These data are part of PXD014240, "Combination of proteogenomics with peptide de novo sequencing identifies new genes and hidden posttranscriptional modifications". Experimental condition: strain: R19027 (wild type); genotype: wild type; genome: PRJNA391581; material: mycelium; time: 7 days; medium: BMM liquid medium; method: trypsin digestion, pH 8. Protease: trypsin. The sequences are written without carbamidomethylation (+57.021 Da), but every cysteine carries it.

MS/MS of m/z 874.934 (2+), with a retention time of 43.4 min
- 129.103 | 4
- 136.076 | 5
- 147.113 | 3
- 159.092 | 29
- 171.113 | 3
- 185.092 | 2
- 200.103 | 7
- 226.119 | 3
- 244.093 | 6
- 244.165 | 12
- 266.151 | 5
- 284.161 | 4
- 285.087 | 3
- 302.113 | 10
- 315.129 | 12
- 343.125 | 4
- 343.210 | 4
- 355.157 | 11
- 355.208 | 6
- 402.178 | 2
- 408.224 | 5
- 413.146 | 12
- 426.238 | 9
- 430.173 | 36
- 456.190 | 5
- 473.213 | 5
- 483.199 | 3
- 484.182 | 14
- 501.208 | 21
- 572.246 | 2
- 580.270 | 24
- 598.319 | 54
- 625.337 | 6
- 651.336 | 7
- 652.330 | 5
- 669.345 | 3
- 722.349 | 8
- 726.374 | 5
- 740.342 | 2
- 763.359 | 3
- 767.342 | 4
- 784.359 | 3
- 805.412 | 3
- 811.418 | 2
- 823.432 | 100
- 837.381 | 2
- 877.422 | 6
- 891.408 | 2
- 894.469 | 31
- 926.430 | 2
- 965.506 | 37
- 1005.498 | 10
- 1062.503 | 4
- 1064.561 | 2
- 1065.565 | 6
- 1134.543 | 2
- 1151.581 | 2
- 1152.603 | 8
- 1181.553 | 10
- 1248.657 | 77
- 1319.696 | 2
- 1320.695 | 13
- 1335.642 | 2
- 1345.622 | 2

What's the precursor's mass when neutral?
1747.853 Da, found by subtracting 1.00728 from the m/z and multiplying the difference by 2.

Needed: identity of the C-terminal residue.
It is lysine (K).

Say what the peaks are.
y1+ +K (147.113), y2+ +P (244.165), y6+ (598.319), y8+ +GA (726.374), y9+ +P (823.432), y10+ +A (894.469), y11+ +A (965.506), y12+ +V (1064.561), y14+ +PS (1248.657), y15+ +A (1319.696), b2+ +WD (302.113), b3+ +Q (430.173), b4+ +A (501.208), b7+ +PSV (784.359), b9+ +AA (926.430), y1-H2O+ (129.103), y4-H2O+ (426.238), y7-H2O+ (651.336), y7-NH3+ (652.330), y9-H2O+ (805.412), b3-NH3+ (413.146), b4-H2O+ (483.199), b4-NH3+ (484.182), b7-NH3+ (767.342), b8-H2O+ (837.381), b11-H2O+ (1062.503), a3+ (402.178), a4+ (473.213), internal VA (171.113), internal PS (185.092), internal QA (200.103), internal APG (226.119), internal DQ (244.093), internal PSV-H2O (266.151), internal PSV (284.161), internal DQA (315.129), imm. W (159.092)

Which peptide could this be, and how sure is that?
WDQAPSVAAPGAPGAEPK
Match confidence: near certain

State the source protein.
TOG domain-containing protein (SMACR_00424, A0A8S8ZUL2), residues 245 to 262.